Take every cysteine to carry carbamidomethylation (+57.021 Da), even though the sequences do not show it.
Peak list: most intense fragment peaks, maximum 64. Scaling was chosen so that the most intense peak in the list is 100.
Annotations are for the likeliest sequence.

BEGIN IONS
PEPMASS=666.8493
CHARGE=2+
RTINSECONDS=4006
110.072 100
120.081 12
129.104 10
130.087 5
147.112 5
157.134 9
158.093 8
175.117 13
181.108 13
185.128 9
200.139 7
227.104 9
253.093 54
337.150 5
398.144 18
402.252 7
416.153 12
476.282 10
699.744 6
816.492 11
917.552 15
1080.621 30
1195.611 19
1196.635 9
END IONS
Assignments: 175.117 y1, 476.282 y4, 816.492 y7, 917.552 y8, 1080.621 y9, 1195.611 y10, 253.093 b2, 416.153 b3, 158.093 y1-NH3, 398.144 b3-H2O, 110.072 H immonium
Rank 1: HDYTNLLTSLR, probability 99%
PTMs: none
Monoisotopic mass: 1331.6834 Da
Cleavages seen: 6 of 10
Protein: Sensor histidine kinase BlpH (blpH, A0A0H2UNS8)
Protein positions: 254-264
Organism: Streptococcus pneumoniae
Stretches of unproven order: N5-L7, T8-L10

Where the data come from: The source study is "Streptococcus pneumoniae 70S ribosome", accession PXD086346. Organism: Streptococcus pneumoniae TIGR4. The sample: strain: TIGR4; material: purified 70S ribosome; genotype: wild type; extract: in-gel trypsin digest, three gel slices. Enzyme: trypsin. The mass spectrometer was Q Exactive HF.